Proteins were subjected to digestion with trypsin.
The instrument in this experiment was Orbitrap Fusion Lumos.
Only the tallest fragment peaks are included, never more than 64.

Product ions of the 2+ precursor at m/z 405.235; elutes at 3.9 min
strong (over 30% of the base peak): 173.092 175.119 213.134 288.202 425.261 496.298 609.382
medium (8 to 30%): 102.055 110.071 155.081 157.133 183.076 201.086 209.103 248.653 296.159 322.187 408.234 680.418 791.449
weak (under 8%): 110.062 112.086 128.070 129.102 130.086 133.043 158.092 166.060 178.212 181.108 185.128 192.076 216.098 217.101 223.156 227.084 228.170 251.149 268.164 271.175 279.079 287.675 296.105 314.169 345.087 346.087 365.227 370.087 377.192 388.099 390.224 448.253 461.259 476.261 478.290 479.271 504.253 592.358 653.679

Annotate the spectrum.
- y1, 175.119
- y2, 288.202
- y3, 425.261
- y4, 496.298
- y4^2+, 248.653
- y5, 609.382
- y6, 680.418
- b2, 201.086
- b3, 314.169
- y1-17, 158.092
- y2-17, 271.175
- y3-17, 408.234
- y4-18, 478.290
- y4-17, 479.271
- y5-17, 592.358
- b2-18, 183.076
- b3-18, 296.159
- b5-18, 504.253
- a1, 102.055
- a2, 173.092
- int. AL-28, 157.133
- int. AH-28, 181.108
- int. AL, 185.128
- int. AH, 209.103
- int. HL-28, 223.156
- int. HL, 251.149
- int. LAH, 322.187
- imm H, 110.071
- imm R-17, 112.086

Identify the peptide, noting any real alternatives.
EALAHLR (99%)

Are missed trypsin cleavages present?
None.